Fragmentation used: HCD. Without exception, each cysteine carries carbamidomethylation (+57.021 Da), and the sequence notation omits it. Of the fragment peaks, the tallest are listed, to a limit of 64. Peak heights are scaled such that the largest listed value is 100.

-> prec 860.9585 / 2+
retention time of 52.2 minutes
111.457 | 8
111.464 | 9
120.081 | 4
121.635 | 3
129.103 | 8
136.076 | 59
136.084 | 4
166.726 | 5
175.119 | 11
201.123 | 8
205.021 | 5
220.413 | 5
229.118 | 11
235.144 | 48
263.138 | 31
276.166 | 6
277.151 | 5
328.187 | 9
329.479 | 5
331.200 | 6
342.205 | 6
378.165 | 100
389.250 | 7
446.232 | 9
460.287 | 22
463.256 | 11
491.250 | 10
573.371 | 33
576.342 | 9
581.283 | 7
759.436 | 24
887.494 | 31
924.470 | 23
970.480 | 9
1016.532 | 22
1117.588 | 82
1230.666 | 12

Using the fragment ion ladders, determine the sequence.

Precursor at m/z 860.9585 and 2+, hence neutral mass 1719.902 Da.

y ladder (C-terminus first), start = water + proton (19.018):
y1 175.119: +156.101 = R
y2 276.166: +101.047 = T
y3 389.250: +113.084 = L/I
y4 460.287: +71.037 = A
y5 573.371: +113.084 = L/I
y(n) 759.436: +186.065 = a mass that would fit W, or A + D, or E + G
y(n) 887.494: +128.058 = Q
y(n) 1016.532: +129.038 = E
y(n) 1117.588: +101.056 = T
y(n) 1230.666: +113.078 = L/I
The whole peptide (MH+) lies 490.24 above the last y ion, matching a gap (residues unknown)

The b ladder begins at 1.007 (a proton) and is read from the N-terminus:
b2 263.138: +262.131 = a mass that would fit V + Y
b3 378.165: +115.027 = D
b4 491.250: +113.085 = L/I

Reading, N- to C-terminus: [gap 262.131]DLLTEQ[gap 186.065]LALTR (unresolved stretches are given as masses). L is written for L/I.

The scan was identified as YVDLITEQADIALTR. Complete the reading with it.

YV weighs 262.132, for the gap of 262.131.
AD weighs 186.064, for the gap of 186.065.
The peptide's calculated mass is 1719.904 Da.

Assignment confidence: confident, 99%
Ions assigned: 175.119 [y1] | 276.166 [y2] | 389.250 [y3] | 460.287 [y4] | 573.371 [y5] | 759.436 [y7] | 887.494 [y8] | 1016.532 [y9] | 1117.588 [y10] | 1230.666 [y11] | 263.138 [b2] | 378.165 [b3] | 491.250 [b4] | 235.144 [a2] | 463.256 [a4] | 201.123 [internal DL-28] | 229.118 [internal DL] | 328.187 [internal VDL] | 342.205 [internal DLI] | 136.076 [immonium Y]